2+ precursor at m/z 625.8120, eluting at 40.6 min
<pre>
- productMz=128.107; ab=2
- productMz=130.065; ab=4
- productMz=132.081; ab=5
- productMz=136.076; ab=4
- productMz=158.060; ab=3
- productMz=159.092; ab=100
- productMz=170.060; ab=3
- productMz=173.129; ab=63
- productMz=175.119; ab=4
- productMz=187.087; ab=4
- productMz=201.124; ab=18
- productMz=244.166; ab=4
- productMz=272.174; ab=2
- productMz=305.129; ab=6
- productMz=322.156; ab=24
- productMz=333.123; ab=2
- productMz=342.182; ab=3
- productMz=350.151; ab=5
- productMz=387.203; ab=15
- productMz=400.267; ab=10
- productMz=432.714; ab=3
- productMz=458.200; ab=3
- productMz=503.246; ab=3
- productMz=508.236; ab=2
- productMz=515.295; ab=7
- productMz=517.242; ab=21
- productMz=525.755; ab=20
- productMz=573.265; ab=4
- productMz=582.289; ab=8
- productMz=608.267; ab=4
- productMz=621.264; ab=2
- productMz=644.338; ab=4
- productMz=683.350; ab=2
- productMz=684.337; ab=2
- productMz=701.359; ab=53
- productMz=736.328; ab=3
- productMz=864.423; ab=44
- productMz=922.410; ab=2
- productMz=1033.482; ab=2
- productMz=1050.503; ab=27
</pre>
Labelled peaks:
y2	244.166
y3	400.267
y4	515.295
y5	644.338
y6	701.359
y7	864.423
y7 2+	432.714
y8	1050.503
y8 2+	525.755
b2	201.124
b3	387.203
b6	736.328
y6-H2O	683.350
y6-NH3	684.337
y6-H2O 2+	342.182
y8-NH3	1033.482
y8-NH3 2+	517.242
a2	173.129
int. WY-CO	322.156
int. WY	350.151
int. GEDR	458.200
immonium Y	136.076
immonium W	159.092
Sequence: SIWYGEDRPK (confidence 0.99)
Formula: C57H83N15O17
Theoretical neutral mass: 1249.6091 Da
Precursor mass error: +0.2 ppm
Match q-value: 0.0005
Neutral mass: 1249.609 Da
Residues the ladder does not order: S1-I2, P9-K10

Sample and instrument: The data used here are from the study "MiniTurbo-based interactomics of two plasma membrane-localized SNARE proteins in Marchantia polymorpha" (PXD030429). The sample derives from Marchantia polymorpha. The protease here was trypsin. The instrument was Q Exactive, and the fragmentation method was HCD.